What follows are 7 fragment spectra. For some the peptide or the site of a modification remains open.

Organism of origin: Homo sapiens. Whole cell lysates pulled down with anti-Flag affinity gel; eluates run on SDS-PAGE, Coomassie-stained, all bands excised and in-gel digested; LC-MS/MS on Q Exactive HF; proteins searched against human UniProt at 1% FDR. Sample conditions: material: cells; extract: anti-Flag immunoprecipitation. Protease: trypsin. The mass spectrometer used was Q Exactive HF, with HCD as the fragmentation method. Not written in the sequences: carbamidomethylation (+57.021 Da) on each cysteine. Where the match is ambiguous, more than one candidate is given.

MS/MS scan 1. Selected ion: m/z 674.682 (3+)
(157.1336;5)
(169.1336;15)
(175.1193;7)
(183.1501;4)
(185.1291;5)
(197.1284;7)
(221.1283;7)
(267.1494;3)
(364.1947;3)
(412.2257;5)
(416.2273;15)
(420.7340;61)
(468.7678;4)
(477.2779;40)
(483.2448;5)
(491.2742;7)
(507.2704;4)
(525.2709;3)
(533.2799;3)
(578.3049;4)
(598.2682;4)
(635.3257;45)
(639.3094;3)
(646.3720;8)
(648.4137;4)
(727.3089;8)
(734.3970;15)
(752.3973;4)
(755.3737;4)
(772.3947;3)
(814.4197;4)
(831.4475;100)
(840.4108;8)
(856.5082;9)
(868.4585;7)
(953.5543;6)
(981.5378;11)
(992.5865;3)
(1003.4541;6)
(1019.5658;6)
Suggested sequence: RFQTIPLYYIEDHNGR (confidence 90%)
Mods: none
Share of listed intensity explained: 15%
Bond coverage: 9 of 15
Residues the ladder does not order: R1-T4, P6-L7, H13-G15
Explained peaks:
b7: 856.5082
y6: 727.3089
b5: 646.3720
y7: 840.4108
y1: 175.1193
b8: 1019.5658
y8: 1003.4541
y4: 483.2448
y5: 598.2682
b4^2+: 267.1494
b4: 533.2799

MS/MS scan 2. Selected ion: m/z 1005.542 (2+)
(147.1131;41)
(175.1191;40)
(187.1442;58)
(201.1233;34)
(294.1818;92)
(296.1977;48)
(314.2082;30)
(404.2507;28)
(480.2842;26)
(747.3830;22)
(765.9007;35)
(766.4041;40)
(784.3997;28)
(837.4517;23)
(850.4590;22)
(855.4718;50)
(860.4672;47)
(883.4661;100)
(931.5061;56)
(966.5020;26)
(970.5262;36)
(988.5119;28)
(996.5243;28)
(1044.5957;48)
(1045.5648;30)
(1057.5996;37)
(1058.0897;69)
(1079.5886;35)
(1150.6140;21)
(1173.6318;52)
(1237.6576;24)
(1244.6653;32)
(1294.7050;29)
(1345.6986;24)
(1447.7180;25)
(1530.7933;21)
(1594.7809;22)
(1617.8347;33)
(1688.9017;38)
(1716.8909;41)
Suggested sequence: ARNEYLLALEATNASVFK (confidence 99%)
Mods: none
Share of listed intensity explained: 58%
Bond coverage: 11 of 17
Residues the ladder does not order: A1-L6, N13-A14
Explained peaks:
y16-NH3^2+: 883.4661
y2: 294.1818
b8: 931.5061
b10: 1173.6318
b9: 1044.5957
b7: 860.4672
b16: 1716.8909
y1: 147.1131
y7: 766.4041
a16: 1688.9017
b14^2+: 765.9007
y10: 1079.5886
b15: 1617.8347
b11: 1244.6653
p-H2O^2+: 996.5243
y9: 966.5020
y4: 480.2842
b12: 1345.6986
y8: 837.4517
b6: 747.3830
y11: 1150.6140
b14: 1530.7933

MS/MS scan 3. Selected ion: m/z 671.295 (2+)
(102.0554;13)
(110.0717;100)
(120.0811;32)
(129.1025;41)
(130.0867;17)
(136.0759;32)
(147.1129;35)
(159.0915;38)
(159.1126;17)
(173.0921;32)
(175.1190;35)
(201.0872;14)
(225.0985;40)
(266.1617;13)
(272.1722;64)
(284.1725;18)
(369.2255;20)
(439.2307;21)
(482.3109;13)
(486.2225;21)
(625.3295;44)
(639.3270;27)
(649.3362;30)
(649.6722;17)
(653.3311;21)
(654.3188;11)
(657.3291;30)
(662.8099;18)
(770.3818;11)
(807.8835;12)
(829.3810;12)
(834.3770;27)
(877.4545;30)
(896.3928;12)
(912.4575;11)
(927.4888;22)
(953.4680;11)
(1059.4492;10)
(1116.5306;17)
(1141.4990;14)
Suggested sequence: AEDNDSYASEIK (confidence 60%)
Explained peaks:
y1-H2O: 129.1025
y1: 147.1129
a2: 173.0921
Imm-Y: 136.0759
y1-NH3: 130.0867
b2: 201.0872
y10: 1141.4990
Imm-E: 102.0554

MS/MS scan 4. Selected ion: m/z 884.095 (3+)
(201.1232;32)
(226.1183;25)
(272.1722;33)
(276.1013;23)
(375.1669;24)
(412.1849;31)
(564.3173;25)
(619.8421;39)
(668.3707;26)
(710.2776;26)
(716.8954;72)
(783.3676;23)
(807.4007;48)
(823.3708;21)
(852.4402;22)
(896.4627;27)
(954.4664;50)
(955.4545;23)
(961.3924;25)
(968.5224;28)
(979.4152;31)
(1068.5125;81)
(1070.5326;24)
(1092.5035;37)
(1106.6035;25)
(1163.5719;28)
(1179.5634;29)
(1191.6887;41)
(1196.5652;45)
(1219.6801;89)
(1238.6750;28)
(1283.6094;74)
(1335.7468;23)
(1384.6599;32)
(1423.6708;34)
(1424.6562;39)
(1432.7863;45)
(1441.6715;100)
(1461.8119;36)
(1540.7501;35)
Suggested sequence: M(ox)QVTM(ox)SLSSLVGTSQNFNEEFLR (confidence 99%)
Mods: oxidation on M1 and oxidation on M5
Share of listed intensity explained: 52%
Bond coverage: 13 of 22
Residues the ladder does not order: M1-Q2, T4-S6, S8-L10, N18-E19, E20-R23
Explained peaks:
y12: 1441.6715
y8: 1068.5125
y10: 1283.6094
y7: 954.4664
y6: 807.4007
y9: 1196.5652
y12-NH3: 1424.6562
b10-H2O: 1092.5035
y13: 1540.7501
y12-H2O: 1423.6708
int(VT): 201.1232
y11: 1384.6599
b9-H2O: 979.4152
y9-NH3: 1179.5634
b6: 710.2776
y4: 564.3173
b3: 375.1669
b2: 276.1013
b7: 823.3708

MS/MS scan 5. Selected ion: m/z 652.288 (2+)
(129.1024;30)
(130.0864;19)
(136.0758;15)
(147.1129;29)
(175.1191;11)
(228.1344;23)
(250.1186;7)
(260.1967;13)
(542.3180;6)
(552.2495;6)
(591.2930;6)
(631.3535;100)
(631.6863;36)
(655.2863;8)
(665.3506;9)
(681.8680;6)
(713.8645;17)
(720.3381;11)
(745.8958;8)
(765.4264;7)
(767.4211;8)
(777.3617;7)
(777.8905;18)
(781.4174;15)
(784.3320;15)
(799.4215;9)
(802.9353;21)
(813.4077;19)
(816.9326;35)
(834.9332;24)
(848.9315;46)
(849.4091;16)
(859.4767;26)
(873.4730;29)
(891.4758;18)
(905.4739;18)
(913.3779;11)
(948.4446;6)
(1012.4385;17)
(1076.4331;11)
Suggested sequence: INYEESM(ox)M(ox)VR (confidence 90%)
Mods: oxidation on M7 and oxidation on M8
Share of listed intensity explained: 18%
Bond coverage: 5 of 9
Residues the ladder does not order: I1-N2, S6-V9
Explained peaks:
b2: 228.1344
y8-CH4SO: 1012.4385
Imm-Y: 136.0758
y6: 784.3320
y7: 913.3779
y6-CH4SO: 720.3381
y1: 175.1191
y8: 1076.4331
y5: 655.2863
y5-CH4SO: 591.2930

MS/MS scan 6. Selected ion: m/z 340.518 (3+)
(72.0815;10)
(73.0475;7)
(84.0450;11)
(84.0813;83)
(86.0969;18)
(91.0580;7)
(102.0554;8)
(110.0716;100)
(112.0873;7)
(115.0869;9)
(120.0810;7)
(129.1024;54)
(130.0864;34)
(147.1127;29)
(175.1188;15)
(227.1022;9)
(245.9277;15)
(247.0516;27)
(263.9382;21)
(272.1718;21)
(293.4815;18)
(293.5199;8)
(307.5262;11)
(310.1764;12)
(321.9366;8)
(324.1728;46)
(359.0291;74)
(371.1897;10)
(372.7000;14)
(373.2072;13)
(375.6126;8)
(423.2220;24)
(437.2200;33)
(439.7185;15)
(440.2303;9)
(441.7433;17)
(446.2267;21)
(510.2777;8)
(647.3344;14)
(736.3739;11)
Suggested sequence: HQRPQPEK (confidence 98%)
Mods: none
Share of listed intensity explained: 54%
Bond coverage: 4 of 7
Residues the ladder does not order: Q2-Q5
Explained peaks:
Imm-H: 110.0716
Imm-K-NH3: 84.0813
y1-H2O: 129.1024
b5^2+: 324.1728
y1-NH3: 130.0864
b7^2+: 437.2200
y1: 147.1127
y7^2+: 441.7433
b5: 647.3344
b6^2+: 372.7000
y3: 373.2072
Imm-E-H2O: 84.0450
int(QRPQ): 510.2777
Imm-E: 102.0554
Imm-R-NH3: 112.0873

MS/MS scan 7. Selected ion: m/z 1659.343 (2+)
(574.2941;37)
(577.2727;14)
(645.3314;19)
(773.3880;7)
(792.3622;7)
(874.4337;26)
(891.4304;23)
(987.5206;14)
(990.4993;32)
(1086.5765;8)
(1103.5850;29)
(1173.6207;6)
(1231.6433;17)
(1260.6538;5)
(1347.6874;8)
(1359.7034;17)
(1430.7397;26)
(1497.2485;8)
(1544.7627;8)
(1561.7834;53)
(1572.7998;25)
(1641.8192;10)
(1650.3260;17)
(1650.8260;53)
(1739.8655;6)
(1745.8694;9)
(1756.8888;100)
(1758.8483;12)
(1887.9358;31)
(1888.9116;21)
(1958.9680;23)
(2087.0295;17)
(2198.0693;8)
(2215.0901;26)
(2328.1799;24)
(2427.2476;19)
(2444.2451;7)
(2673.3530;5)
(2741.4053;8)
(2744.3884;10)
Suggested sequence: LPNHDTNVVIQQAMPSPQSSSVITQAPSTNR (confidence 99%)
Mods: none
Share of listed intensity explained: 96%
Bond coverage: 20 of 30
Residues the ladder does not order: L1-N3, H4-D5, T6-N7, P15-S16, P17-Q18, P27-R31
Explained peaks:
y17: 1756.8888
p-NH3^2+: 1650.8260
b14: 1561.7834
y5: 574.2941
b9: 990.4993
y18: 1887.9358
b10: 1103.5850
b13: 1430.7397
y21: 2215.0901
y8: 874.4337
y15: 1572.7998
y22: 2328.1799
b8: 891.4304
y19: 1958.9680
y6: 645.3314
y23: 2427.2476
y20: 2087.0295
b11: 1231.6433
b12: 1359.7034
p-H2O^2+: 1650.3260
y9: 987.5206
b5: 577.2727
b15-NH3: 1641.8192
b26: 2744.3884
b16: 1745.8694
y13: 1347.6874
y26: 2741.4053
b14-NH3: 1544.7627
y21-NH3: 2198.0693
y28^2+: 1497.2485
y10: 1086.5765
y7: 773.3880
b23: 2444.2451
b7: 792.3622
y11: 1173.6207
y17-NH3: 1739.8655
y12: 1260.6538
b25: 2673.3530